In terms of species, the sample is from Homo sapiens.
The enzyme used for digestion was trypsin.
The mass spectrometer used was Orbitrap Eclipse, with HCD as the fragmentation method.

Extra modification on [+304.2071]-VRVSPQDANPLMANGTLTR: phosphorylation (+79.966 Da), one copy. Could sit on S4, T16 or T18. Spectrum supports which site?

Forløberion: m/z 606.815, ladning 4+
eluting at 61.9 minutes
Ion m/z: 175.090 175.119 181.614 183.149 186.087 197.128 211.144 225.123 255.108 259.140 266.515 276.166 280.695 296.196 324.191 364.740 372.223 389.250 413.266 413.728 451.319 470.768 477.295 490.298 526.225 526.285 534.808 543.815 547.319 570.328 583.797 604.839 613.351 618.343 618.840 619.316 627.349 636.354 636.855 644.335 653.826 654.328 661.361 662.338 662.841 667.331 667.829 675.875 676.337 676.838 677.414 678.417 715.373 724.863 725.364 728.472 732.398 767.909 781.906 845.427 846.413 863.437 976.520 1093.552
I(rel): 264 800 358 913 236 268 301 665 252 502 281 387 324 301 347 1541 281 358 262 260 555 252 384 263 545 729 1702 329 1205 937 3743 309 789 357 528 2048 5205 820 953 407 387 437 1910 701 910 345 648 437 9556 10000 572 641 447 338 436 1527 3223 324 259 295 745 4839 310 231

Modified at S4: [+304.2071]-VRVS[+79.9663]PQDANPLMANGTLTR. Fits S4, not T16: b7²⁺ at 583.797, b9²⁺ at 676.337 and y8 at 863.437. Evidence: b7²⁺ at 583.797, b9²⁺ at 676.337 and y8 at 863.437. Fits S4. Does not fit T18.

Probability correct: 0.99
Annotated peaks:
175.12: y1
276.17: y2
389.25: y3
490.30: y4
547.32: y5
661.36: y6
732.40: y7
863.44: y8
976.52: y9
280.70: b2²⁺
413.73: b4²⁺
526.29: b6²⁺
583.80: b7²⁺
619.32: b8²⁺
676.34: b9²⁺
724.86: b10²⁺
259.14: y2-NH3
372.22: y3-NH3
644.34: y6-NH3
715.37: y7-NH3
845.43: y8-H2O
846.41: y8-NH3
728.47: b4-H3PO4
364.74: b4-H3PO4²⁺
413.27: b5-H3PO4²⁺
477.30: b6-H3PO4²⁺
534.81: b7-H3PO4²⁺
570.33: b8-H3PO4²⁺
627.35: b9-H3PO4²⁺
667.33: b9-H2O²⁺
667.83: b9-NH3²⁺
675.88: b10-H3PO4²⁺
183.15: PL-CO internal
186.09: AN internal
211.14: PL internal
526.23: PQDAN internal
676.84: b9²⁺ iso1
725.36: b10²⁺ iso1